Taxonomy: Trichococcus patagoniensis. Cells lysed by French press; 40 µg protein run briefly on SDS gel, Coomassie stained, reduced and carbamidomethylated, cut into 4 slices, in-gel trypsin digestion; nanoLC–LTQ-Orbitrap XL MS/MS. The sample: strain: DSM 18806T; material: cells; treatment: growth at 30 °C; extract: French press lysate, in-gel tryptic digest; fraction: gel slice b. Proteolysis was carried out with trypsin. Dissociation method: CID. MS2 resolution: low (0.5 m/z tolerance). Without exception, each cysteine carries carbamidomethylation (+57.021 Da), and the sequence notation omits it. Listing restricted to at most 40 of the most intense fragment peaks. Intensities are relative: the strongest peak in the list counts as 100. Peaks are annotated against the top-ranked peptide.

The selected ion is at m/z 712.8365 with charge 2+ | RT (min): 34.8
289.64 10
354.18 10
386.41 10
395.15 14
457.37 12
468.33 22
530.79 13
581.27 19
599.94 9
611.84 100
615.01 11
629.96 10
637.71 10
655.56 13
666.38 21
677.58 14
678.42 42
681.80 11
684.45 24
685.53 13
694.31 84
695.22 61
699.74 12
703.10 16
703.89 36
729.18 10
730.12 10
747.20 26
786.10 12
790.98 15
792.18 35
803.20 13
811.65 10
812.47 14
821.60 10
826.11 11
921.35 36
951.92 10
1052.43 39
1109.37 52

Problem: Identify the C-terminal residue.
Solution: R (arginine).

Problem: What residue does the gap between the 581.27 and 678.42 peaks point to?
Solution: Taking the difference yields 97.15, in agreement with proline (P), residue mass 97.05.

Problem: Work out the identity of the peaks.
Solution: 395.15 (y3) | 581.27 (y4) | 678.42 (y5) | 792.18 (y6) | 921.35 (y7) | 1052.43 (y8) | 1109.37 (y9) | 611.84 (y10(2+)) | 747.20 (b7) | 729.18 (b7-H2O) | 703.89 (parent-H2O(2+))

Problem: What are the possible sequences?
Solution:
- TTIGMENPWGYR: 99%